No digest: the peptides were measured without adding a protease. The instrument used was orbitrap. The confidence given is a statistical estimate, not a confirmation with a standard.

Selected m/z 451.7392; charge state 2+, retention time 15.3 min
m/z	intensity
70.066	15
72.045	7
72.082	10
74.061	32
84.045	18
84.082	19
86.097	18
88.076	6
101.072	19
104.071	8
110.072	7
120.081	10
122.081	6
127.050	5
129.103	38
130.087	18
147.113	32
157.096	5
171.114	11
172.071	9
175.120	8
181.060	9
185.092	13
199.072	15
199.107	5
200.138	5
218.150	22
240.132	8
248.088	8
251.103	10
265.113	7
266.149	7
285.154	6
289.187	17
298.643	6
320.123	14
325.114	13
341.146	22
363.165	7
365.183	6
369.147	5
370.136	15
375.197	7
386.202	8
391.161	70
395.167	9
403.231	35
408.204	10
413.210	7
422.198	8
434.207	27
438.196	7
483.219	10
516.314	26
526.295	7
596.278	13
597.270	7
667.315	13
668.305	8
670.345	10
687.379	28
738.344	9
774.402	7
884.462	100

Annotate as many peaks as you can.
y1	147.11
y2	218.15
y3	289.19
y4	403.23
y5	516.31
y7	687.38
y1-18	129.10
y1-17	130.09
y2-18	200.14
y4-17	386.20
b2-17	199.07
b4-18	369.15
b4-17	370.14
b5-17	483.22
b6-18	596.28
b7-18	667.32
b7-17	668.31
a1	101.07
internal-GNI	285.15
immonium Q-17	84.05
immonium K-17	84.08
immonium L/I	86.10

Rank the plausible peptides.
QSGNINAAK
Certainty: confident, 99%
Could also be: n/a

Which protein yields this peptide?
T-complex protein 1 subunit gamma (CCT3, P49368), residues 23 to 31.

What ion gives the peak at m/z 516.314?
The peak at m/z 516.314 belongs to y5, i.e. the last 5 residues (INAAK), charge 1+.

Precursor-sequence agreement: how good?
The mass error is +2.3 ppm, as the calculated m/z is 451.7381.